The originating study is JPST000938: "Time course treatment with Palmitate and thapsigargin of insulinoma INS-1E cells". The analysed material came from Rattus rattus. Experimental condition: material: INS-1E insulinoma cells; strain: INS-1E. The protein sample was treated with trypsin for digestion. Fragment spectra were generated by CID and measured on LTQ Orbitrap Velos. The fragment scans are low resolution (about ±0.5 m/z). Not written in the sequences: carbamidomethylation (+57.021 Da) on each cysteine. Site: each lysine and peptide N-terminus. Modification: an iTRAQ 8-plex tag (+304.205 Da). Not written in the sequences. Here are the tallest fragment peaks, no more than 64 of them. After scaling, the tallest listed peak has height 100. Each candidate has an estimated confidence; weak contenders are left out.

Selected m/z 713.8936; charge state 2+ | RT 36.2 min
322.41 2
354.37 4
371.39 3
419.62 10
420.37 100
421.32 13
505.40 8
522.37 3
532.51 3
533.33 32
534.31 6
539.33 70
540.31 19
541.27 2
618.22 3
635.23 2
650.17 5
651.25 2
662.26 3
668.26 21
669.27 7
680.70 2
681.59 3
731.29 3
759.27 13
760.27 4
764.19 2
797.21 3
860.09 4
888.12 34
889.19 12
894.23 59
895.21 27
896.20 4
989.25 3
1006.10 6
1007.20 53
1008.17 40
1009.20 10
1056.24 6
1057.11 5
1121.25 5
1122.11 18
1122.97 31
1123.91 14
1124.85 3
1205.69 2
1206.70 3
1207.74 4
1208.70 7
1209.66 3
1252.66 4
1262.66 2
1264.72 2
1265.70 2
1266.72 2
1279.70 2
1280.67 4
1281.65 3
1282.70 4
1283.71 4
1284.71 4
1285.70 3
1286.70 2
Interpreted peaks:
mz,ion
420.37,b1
421.32,b1 13C
533.33,b2
534.31,b2 13C
539.33,y5
540.31,y5 13C
650.17,y6-18
668.26,y6
669.27,y6 13C
731.29,a4
759.27,b4
760.27,b4 13C
797.21,y7
888.12,b5
889.19,b5 13C
894.23,y8
895.21,y8 13C
1007.20,y9
1008.17,y9 13C
1252.66,b9
Candidate: DLPEEPAPVR, 99%
Mods: only the fixed ones; Calculated mass: 1425.7770 Da; Error: -3.1 ppm; Protein: Leucine-rich PPR motif-containing protein, mitochondrial (Lrpprc, Q5SGE0); Order taken from the database: P6-V9